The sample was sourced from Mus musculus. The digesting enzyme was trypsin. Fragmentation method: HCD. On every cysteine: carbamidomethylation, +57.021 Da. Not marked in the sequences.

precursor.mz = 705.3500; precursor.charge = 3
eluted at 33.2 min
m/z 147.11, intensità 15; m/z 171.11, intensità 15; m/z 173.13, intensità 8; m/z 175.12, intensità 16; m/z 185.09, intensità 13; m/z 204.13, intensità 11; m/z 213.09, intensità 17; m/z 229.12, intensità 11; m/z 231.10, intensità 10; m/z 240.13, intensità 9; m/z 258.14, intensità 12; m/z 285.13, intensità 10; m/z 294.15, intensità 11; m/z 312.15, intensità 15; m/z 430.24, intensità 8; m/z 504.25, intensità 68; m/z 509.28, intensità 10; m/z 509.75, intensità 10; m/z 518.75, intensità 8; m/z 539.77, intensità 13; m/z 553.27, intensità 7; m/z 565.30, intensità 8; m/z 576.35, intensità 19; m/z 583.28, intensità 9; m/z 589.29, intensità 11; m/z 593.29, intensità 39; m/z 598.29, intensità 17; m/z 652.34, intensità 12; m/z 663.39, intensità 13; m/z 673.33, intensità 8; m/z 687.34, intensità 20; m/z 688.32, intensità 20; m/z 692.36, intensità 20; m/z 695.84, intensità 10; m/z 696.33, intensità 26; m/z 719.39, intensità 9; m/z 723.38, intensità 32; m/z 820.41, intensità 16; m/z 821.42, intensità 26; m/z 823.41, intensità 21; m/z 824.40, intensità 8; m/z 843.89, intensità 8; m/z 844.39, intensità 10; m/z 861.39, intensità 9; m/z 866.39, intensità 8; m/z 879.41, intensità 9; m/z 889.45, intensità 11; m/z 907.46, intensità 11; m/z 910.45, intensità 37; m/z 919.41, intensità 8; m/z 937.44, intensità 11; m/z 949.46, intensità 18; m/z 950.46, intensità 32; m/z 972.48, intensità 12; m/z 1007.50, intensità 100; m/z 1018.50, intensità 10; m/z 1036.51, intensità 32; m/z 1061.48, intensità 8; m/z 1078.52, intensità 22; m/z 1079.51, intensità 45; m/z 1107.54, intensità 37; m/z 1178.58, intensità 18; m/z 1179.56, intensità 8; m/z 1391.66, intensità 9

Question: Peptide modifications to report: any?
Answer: None to report.

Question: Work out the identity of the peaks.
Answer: [(147.11, "y_1"), (576.35, "y_5"), (663.39, "y_6"), (823.41, "y_7"), (910.45, "y_8"), (1007.50, "y_9"), (504.25, "y_9 2+"), (1078.52, "y_10"), (539.77, "y_10 2+"), (1391.66, "y_13"), (696.33, "y_13 2+"), (843.89, "y_16 2+"), (879.41, "y_17 2+"), (972.48, "y_19 2+"), (171.11, "b_2"), (258.14, "b_3"), (565.30, "b_6"), (652.34, "b_7"), (723.38, "b_8"), (907.46, "b_10"), (1036.51, "b_11"), (518.75, "b_11 2+"), (1107.54, "b_12"), (687.34, "y_13-H2O 2+"), (240.13, "b_3-H2O"), (889.45, "b_10-H2O"), (1018.50, "b_11-H2O"), (509.75, "b_11-H2O 2+"), (185.09, "int(PS)"), (430.24, "int(PFGK)"), (844.39, "y_16 2+ isotope")]

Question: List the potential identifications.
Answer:
1. VASVAHSAPSEAPSCSPFGKK (prob. 99%)

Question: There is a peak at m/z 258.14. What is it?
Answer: The identity of the m/z 258.14 peak is b_3: the first 3 residues (VAS), charge 1+.

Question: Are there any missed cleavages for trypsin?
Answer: The peptide has 1, after K20.

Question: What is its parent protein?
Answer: 55 kDa erythrocyte membrane protein (Mpp1, P70290), residues 228 to 248.